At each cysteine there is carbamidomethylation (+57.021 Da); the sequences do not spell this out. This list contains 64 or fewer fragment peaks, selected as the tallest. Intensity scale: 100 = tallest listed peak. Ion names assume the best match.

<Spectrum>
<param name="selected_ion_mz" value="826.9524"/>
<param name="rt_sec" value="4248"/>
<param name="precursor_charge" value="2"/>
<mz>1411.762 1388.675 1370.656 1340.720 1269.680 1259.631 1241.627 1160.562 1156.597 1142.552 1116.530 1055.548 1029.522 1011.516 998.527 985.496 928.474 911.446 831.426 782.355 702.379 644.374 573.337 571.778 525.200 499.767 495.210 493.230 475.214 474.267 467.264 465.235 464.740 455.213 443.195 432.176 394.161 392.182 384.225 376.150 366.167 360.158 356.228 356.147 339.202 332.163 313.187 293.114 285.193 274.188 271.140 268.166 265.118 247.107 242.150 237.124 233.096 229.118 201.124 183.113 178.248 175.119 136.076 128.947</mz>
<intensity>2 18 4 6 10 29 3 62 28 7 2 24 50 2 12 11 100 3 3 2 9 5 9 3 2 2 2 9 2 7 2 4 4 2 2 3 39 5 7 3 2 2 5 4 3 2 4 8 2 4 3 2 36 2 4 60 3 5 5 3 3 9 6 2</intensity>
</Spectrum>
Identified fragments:
mz,ion
175.119,y1
274.188,y2
474.267,y4
644.374,y6
998.527,y9
499.767,y9^2+
1055.548,y10
1156.597,y11
1269.680,y12
1340.720,y13
1411.762,y14
242.150,b3
313.187,b4
384.225,b5
285.193,a4
356.228,a5
First choice: AGIAALTGPQEGLAEVR
Certainty: 99%
Chemical formula: C71H121N21O24
Calculated monoisotopic mass: 1651.8893 Da
Error: +0.6 ppm
Intensity explained: 20%
Bond coverage: 10 of 16
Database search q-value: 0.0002
Protein match: LL-diaminopimelate aminotransferase (dapL, Q2RK33)
Observed mass: 1651.890 Da
Cleavage: one end was not made by the enzyme

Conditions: The sample material stems from Moorella thermoacetica ATCC 39073. Sample details: strain: ATCC 39073. The peptides come from proteins digested with trypsin. The instrument in this experiment was Orbitrap Fusion Lumos; ions were fragmented by HCD.